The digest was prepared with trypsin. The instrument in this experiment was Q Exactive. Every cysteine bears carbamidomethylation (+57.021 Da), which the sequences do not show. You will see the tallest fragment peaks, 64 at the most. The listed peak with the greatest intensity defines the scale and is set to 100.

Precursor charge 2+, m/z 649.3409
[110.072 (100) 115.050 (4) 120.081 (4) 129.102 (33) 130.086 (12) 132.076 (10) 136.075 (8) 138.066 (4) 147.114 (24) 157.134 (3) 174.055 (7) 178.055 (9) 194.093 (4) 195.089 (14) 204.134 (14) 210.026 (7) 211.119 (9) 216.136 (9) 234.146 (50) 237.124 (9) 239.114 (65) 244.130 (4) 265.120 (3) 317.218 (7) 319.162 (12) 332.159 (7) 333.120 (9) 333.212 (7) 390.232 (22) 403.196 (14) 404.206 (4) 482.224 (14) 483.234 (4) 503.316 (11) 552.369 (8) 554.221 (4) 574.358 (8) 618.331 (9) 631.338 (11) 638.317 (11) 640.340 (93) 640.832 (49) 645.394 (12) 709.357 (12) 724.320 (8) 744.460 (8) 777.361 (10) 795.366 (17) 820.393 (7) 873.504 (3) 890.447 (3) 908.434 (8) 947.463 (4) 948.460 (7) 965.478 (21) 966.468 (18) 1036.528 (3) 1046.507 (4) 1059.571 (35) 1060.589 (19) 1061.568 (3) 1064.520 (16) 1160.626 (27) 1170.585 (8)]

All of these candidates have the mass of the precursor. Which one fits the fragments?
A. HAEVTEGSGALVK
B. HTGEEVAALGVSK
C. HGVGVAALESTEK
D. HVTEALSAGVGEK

Answer: B

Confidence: 99%
Peak labels:
* 110.072 = imm H
* 129.102 = y1-H2O
* 130.086 = y1-NH3
* 147.114 = y1
* 211.119 = a2
* 216.136 = y2-H2O
* 234.146 = y2
* 239.114 = b2
* 244.130 = GVS internal
* 333.212 = y3
* 390.232 = y4
* 483.234 = b10 2+
* 503.316 = y5
* 554.221 = b5
* 574.358 = y6
* 640.340 = parent-H2O 2+
* 640.832 = parent-NH3 2+
* 645.394 = y7
* 724.320 = b7
* 744.460 = y8
* 777.361 = b8-H2O
* 795.366 = b8
* 873.504 = y9
* 890.447 = b9-H2O
* 908.434 = b9
* 947.463 = b10-H2O
* 965.478 = b10
* 1046.507 = b11-H2O
* 1059.571 = y11
* 1064.520 = b11
* 1160.626 = y12